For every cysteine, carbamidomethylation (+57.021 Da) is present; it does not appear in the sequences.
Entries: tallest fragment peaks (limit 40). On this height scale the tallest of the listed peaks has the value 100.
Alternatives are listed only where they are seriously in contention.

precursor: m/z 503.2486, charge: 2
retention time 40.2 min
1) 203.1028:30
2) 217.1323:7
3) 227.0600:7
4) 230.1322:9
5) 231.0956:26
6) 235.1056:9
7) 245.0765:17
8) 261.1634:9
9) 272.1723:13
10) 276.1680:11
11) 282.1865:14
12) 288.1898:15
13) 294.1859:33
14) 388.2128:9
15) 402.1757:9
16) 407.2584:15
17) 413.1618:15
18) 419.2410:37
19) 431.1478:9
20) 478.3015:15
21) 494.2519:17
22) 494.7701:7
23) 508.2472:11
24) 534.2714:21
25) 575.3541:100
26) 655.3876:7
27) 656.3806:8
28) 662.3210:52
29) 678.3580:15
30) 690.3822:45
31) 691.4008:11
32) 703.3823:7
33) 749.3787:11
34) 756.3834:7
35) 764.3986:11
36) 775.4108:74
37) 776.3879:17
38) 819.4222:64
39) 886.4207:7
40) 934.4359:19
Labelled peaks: 294.1859: y2+ +FK; 407.2584: y3+ +L; 478.3015: y4+ +A; 575.3541: y5+ +P; 690.3822: y6+ +D; 819.4222: y7+ +E; 934.4359: y8+ +D; 431.1478: b4+; 276.1680: y2-H2O+; 494.2519: parent-H2O++
Proposed peptide: ADEDPALFK (almost certain)
Precursor error: +1.2 ppm
Explained intensity: 40%
Precursor neutral mass: 1004.483 Da
Order not fixed by the main ion series: F8-K9

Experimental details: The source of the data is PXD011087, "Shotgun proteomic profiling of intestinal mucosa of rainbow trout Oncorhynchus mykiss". Material from Oncorhynchus mykiss was analysed. Proteolytic enzyme: trypsin. The mass spectrometer used for acquisition was TripleTOF 5600.